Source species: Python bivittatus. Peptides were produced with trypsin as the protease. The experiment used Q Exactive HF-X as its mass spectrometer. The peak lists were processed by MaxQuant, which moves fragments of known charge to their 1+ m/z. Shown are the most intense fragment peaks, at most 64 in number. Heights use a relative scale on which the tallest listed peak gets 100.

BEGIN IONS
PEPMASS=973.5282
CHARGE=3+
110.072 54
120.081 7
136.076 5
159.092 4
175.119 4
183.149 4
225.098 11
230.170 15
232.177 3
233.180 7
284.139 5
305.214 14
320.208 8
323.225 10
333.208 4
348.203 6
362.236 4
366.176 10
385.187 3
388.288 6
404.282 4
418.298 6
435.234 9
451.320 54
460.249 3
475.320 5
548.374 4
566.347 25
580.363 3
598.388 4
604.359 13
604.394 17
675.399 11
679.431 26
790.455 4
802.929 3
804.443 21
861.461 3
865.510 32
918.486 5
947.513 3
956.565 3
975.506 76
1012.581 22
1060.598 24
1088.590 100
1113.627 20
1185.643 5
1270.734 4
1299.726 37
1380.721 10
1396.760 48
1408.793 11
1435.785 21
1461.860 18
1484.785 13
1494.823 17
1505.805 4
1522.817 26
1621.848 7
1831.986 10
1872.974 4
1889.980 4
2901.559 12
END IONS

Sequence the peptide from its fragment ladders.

Since the precursor at m/z 973.5282 has charge 3+, its neutral mass is 2917.563 Da.

y series, read from the C-terminus, starting from water plus a proton (19.018):
y1 451.320: +432.302 = K(+304.21)
y2 566.347: +115.027 = D
y3 679.431: +113.084 = L/I
y4 865.510: +186.079 = W
y5 1012.581: +147.071 = F
y6 1113.627: +101.046 = T
y8 1396.760: +283.133 = possibly P + W (order not shown)
What is left from the last y ion to MH+: 1521.81 = a gap of unknown composition

b series read N-terminus first; origin at a proton (1.007):
b1 362.236: +361.229 = G with the terminal +304.21
b2 475.320: +113.084 = L/I
b3 604.359: +129.039 = E
b4 675.399: +71.040 = A
b5 804.443: +129.044 = E
b6 861.461: +57.018 = G
b7 918.486: +57.025 = G
b8 975.506: +57.020 = G
b9 1088.590: +113.084 = L/I
b10 1185.643: +97.053 = P
b12 1435.785: +250.142 = possibly H + L/I (order not shown)
b13 1522.817: +87.032 = S

Sequence with mass gaps: (+304.21)-GLEAEGGGLP<gap 250.142>S<gap 283.133>TFWLDK(+304.21). Any L could be I.

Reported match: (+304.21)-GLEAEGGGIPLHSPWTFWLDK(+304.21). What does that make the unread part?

- LH: calculated 250.143, observed 250.142
- PW: calculated 283.132, observed 283.133
The peptide's calculated mass is 2917.562 Da.

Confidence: very strong
What each peak is:
110.072  Imm-H
120.081  Imm-F
159.092  Imm-W
225.098  internal HS
284.139  internal PW
305.214  intact tag
348.203  internal PLH
362.236  b1+
385.187  internal PWT
435.234  internal PLHS
451.320  y1+
475.320  b2+
566.347  y2+
604.359  b3+
675.399  b4+
679.431  y3+
804.443  b5+
861.461  b6+
865.510  y4+
918.486  b7+
947.513  a8+
975.506  b8+
1012.581  y5+
1060.598  a9+
1088.590  b9+
1113.627  y6+
1185.643  b10+
1396.760  y8+
1435.785  b12+
1494.823  a13+
1522.817  b13+